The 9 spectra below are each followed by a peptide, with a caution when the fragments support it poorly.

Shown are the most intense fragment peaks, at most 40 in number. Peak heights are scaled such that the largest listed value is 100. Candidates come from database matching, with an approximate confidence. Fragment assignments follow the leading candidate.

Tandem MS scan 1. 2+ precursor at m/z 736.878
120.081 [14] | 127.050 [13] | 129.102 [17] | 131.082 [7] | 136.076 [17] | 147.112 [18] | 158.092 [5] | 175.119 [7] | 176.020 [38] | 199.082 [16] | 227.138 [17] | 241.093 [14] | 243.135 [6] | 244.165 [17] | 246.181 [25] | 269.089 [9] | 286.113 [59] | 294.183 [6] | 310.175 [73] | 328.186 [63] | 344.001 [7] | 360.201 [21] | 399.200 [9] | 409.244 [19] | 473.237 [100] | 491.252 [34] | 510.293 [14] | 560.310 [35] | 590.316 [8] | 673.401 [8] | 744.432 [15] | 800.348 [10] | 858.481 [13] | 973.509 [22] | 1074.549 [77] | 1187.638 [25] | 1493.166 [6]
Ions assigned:
m/z 175.119: y1 +R
m/z 360.201: y3 +GQ
m/z 560.310: y5 +SI
m/z 673.401: y6 +I
m/z 744.432: y7 +A
m/z 858.481: y8 +N
m/z 973.509: y9 +D
m/z 1074.549: y10 +T
m/z 1187.638: y11 +L
m/z 286.113: b2 +(cam)-NN
m/z 399.200: b3 +L
m/z 800.348: b7
m/z 158.092: y1-NH3
m/z 269.089: b2-NH3
Possible identities: {"(cam)-NNLTDNAISIGQR": "70%"}

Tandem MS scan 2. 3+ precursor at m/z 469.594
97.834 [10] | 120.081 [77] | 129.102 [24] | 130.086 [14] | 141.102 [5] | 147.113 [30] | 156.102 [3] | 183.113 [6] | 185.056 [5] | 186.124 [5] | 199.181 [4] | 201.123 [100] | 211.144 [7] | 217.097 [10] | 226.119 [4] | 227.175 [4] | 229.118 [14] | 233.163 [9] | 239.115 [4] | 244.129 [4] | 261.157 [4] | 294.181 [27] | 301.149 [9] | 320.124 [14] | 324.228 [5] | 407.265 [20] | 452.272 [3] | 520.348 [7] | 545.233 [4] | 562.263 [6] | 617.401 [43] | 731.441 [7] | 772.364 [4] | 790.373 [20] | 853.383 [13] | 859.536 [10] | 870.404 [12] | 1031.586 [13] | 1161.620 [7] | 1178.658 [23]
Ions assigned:
m/z 147.113: y1 +K
m/z 294.181: y2 +F
m/z 407.265: y3 +L
m/z 520.348: y4 +L
m/z 617.401: y5 +P
m/z 731.441: y6 +N
m/z 859.536: y7 +K
m/z 1031.586: y8 +D(cam)
m/z 1178.658: y9 +F
m/z 229.118: b2 +DL
m/z 790.373: b6
m/z 129.102: y1-H2O
m/z 130.086: y1-NH3
m/z 1161.620: y9-NH3
m/z 772.364: b6-H2O
m/z 870.404: b7-NH3
m/z 201.123: a2
m/z 199.181: int(LL-CO)
m/z 211.144: int(PL)
m/z 227.175: int(LL)
m/z 233.163: int(LF-CO)
m/z 261.157: int(LF)
m/z 301.149: int(D(cam)K)
m/z 320.124: int(FD(cam))
m/z 324.228: int(PLL)
m/z 562.263: int(FD(cam)KN)
m/z 120.081: immonium F
Possible identities: {"DLFD(cam)KNPLLFK": "75%"}

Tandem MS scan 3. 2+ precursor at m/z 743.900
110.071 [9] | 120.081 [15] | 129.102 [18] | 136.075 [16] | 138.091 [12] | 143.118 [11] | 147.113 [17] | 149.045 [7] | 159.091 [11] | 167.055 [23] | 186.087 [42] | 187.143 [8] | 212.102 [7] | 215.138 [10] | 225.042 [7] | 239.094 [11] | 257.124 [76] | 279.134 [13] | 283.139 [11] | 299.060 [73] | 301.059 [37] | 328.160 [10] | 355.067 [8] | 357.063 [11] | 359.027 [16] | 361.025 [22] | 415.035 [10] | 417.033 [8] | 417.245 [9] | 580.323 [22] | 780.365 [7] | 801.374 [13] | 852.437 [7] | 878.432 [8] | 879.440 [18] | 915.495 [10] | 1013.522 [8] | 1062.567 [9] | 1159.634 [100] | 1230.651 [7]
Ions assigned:
m/z 147.113: y1 +K
m/z 1062.567: y8
m/z 1159.634: y9 +P
m/z 580.323: y9^2
m/z 186.087: b2 +AN
m/z 257.124: b3 +A
m/z 328.160: b4 +A
m/z 129.102: y1-H2O
m/z 801.374: int(PFE(cam)ELQ)
m/z 120.081: immonium F
Possible identities: {"ANAAPFE(cam)ELQLVK": "20%", "ANAAPFEE(cam)LQLVK": "20%"}
The doubt is over which residue is modified.

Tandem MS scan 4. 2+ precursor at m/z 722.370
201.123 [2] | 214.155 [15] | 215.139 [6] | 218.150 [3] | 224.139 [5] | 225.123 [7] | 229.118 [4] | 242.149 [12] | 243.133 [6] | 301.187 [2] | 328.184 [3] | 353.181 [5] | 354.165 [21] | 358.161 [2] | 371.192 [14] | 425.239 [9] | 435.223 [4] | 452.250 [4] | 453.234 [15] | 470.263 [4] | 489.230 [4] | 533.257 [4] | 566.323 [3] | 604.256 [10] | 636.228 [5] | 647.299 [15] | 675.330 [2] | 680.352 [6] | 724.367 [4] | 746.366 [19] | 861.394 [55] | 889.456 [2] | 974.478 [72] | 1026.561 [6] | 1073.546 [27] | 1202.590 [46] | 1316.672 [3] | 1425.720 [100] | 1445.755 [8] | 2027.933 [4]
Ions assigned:
m/z 218.150: y2 +AK
m/z 533.257: y4 +E(cam)E
m/z 647.299: y5 +N
m/z 746.366: y6 +V
m/z 861.394: y7 +D
m/z 974.478: y8 +L
m/z 1073.546: y9 +V
m/z 1202.590: y10 +E
m/z 242.149: b2 +QL
m/z 371.192: b3 +E
m/z 470.263: b4 +V
m/z 201.123: y2-NH3
m/z 224.139: b2-H2O
m/z 225.123: b2-NH3
m/z 353.181: b3-H2O
m/z 354.165: b3-NH3
m/z 452.250: b4-H2O
m/z 453.234: b4-NH3
m/z 566.323: b5-NH3
m/z 214.155: a2
m/z 215.139: int(LE-CO)
m/z 229.118: int(EV)
m/z 243.133: int(LE)
m/z 328.184: int(VLD)
Possible identities: {"QLEVLDVNE(cam)EAK": "40%", "QLEVLDVNEE(cam)AK": "35%"}
The doubt is over which residue is modified.

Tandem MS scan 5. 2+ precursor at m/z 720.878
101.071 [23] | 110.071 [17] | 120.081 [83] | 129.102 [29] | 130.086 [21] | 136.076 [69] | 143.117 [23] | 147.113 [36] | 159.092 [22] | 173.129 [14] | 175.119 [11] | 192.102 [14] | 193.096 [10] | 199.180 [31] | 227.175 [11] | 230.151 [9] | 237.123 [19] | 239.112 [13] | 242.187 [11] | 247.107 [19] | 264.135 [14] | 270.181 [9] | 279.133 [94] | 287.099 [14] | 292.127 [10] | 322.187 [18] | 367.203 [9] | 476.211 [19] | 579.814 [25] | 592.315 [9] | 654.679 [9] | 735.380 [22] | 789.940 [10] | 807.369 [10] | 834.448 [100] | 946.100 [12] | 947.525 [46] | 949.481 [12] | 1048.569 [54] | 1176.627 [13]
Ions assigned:
m/z 175.119: y1 +R
m/z 322.187: y2 +F
m/z 735.380: y5 +E(cam)NL
m/z 834.448: y6 +V
m/z 947.525: y7 +I
m/z 1048.569: y8 +T
m/z 1176.627: y9 +Q
m/z 579.814: y9-H2O^2
m/z 247.107: b2-H2O
m/z 476.211: b4-H2O
m/z 237.123: a2
m/z 101.071: immonium Q
m/z 120.081: immonium F
m/z 136.076: immonium Y
Possible identities: {"YTQTIVE(cam)NLFR": "70%"}

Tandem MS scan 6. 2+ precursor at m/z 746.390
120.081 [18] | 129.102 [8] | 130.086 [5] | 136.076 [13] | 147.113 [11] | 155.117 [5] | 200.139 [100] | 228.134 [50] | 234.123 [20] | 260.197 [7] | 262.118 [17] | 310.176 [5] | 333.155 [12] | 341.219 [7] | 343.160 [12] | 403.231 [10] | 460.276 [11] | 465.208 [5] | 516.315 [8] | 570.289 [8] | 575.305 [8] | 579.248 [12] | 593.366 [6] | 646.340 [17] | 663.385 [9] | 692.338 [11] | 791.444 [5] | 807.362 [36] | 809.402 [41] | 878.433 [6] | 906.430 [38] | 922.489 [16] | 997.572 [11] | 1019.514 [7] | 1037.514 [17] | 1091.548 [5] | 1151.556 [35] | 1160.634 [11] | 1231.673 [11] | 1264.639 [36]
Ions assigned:
m/z 147.113: y1 +K
m/z 260.197: y2 +I
m/z 460.276: y4 +AE
m/z 575.305: y5 +D
m/z 646.340: y6 +A
m/z 809.402: y7 +Y
m/z 922.489: y8 +I
m/z 1037.514: y9 +D
m/z 1151.556: y10 +N
m/z 1264.639: y11 +L
m/z 228.134: b2 +(cam)-GL
m/z 341.219: b3 +L
m/z 570.289: b5 +ND
m/z 129.102: y1-H2O
m/z 130.086: y1-NH3
m/z 200.139: a2
m/z 343.160: int(LND)
m/z 136.076: immonium Y
Possible identities: {"(cam)-GLLNDIYADAEIK": "65%"}

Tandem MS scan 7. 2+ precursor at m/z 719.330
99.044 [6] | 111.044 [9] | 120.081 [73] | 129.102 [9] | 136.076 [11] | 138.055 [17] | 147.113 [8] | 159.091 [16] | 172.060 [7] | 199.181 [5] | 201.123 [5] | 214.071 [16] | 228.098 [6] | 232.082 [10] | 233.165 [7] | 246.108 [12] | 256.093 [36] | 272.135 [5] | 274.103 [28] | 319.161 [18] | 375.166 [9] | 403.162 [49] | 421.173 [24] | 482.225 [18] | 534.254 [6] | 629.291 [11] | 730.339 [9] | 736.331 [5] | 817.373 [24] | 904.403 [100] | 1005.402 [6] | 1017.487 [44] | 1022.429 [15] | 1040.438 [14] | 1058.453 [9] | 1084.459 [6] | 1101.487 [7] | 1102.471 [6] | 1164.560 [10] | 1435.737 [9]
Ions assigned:
m/z 147.113: y1 +K
m/z 319.161: y3 +GD
m/z 482.225: y4 +Y
m/z 629.291: y5 +F
m/z 730.339: y6 +T
m/z 817.373: y7 +S
m/z 904.403: y8 +S
m/z 1017.487: y9 +I
m/z 1164.560: y10 +F
m/z 274.103: b3 +(fo)-TGS
m/z 421.173: b4 +F
m/z 534.254: b5 +I
m/z 129.102: y1-H2O
m/z 256.093: b3-H2O
m/z 403.162: b4-H2O
m/z 1101.487: b10-H2O
m/z 246.108: a3
m/z 201.123: int(IS)
m/z 120.081: immonium F
m/z 136.076: immonium Y
Possible identities: {"(fo)-TGSFISSTFYGDK": "75%", "TGS(fo)FISSTFYGDK": "5%"}
The doubt is over which residue is modified.
Source protein: Predicted pyrophosphatase or phosphodiesterase, AlkP superfamily (SAMN05444388_102662, A0A1M5JRF8)

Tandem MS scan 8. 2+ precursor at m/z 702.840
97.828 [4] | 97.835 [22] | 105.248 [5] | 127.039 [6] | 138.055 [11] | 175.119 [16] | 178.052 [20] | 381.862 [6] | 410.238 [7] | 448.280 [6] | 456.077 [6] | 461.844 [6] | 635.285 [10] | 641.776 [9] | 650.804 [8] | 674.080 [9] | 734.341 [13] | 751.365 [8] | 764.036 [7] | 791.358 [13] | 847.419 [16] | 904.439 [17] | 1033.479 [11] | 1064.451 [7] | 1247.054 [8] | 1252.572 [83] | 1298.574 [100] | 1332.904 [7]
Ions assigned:
m/z 175.119: y1 +R
m/z 734.341: y6
m/z 847.419: y7 +I
m/z 1033.479: y8 +E(cam)
Possible identities: {"VSNAE(cam)ISSEQQR": "25%", "VSNAEISSE(cam)QQR": "10%"}
The doubt is over which residue is modified.

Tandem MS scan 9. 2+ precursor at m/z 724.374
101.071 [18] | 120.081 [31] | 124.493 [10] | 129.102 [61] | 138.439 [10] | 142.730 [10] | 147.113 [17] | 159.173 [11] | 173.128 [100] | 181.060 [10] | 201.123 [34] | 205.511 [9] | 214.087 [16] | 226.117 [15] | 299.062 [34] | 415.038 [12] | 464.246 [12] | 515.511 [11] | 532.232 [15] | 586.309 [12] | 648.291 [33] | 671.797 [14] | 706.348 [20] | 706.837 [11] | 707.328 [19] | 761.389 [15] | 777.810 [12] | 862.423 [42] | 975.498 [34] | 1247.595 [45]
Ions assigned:
m/z 147.113: y1 +K
m/z 648.291: y5
m/z 761.389: y6 +I
m/z 862.423: y7 +T
m/z 975.498: y8 +L
m/z 201.123: b2 +TV
m/z 586.309: b6
m/z 129.102: y1-H2O
m/z 173.128: a2
m/z 101.071: immonium Q
Possible identities: {"TVSGQLTIND(cam)SQK": "70%"}

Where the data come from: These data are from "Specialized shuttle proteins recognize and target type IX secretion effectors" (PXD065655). The sample was prepared from Flavobacterium johnsoniae. The digest was prepared with trypsin. Instrument for these spectra: Q Exactive Plus. Fragment peaks have been charge-reduced to 1+ wherever their charge could be determined.